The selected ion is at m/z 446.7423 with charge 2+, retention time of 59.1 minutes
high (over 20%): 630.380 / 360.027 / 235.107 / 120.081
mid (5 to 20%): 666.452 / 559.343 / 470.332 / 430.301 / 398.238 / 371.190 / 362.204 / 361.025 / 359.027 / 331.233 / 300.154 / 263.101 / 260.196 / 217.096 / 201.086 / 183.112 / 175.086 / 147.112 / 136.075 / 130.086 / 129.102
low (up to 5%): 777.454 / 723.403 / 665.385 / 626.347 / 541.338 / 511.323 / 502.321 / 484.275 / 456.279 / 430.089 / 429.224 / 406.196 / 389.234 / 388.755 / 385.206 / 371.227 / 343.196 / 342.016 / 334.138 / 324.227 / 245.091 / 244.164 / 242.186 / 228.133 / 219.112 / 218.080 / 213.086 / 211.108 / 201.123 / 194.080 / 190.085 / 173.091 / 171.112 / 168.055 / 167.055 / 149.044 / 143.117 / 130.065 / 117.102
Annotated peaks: {"147.11": "y1", "260.20": "y2", "331.23": "y3", "430.30": "y4", "559.34": "y5", "630.38": "y6", "777.45": "y7", "263.10": "b2", "334.14": "b3", "129.10": "y1-H2O", "130.09": "y1-NH3", "242.19": "y2-H2O", "541.34": "y5-H2O", "245.09": "b2-H2O", "235.11": "a2", "173.09": "internal-AE-CO", "201.09": "internal-AE", "219.11": "internal-FA", "300.15": "internal-AEV", "371.19": "internal-AEVA", "120.08": "immonium F"}
Candidate: DFAEVAIK
Probability: 99%
Molecular formula: C41H65N9O13 | Bond coverage: 7 of 7 | Precursor neutral mass: 891.470 Da | Order not fixed by the main ion series: none
Another precursor seems to contribute: GLPDIPGPK/2 at m/z 447.26, with b2 171.11, y2 244.16, y4 398.24, y5 511.32, y6 626.35, y7 723.40

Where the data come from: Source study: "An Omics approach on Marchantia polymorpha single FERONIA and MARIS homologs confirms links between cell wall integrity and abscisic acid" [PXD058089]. The sample was prepared from Marchantia polymorpha. Sample details: run type: fraction series; material: thallus with rhizoids; pooled conditions: Tak-1, Tak-2, Mpfer-1, Mpmri-1; extract: strong cation exchange fractionation; fraction: SCX fraction 5. Protease used: trypsin. Precursors were fragmented using HCD; instrument: Q Exactive Plus.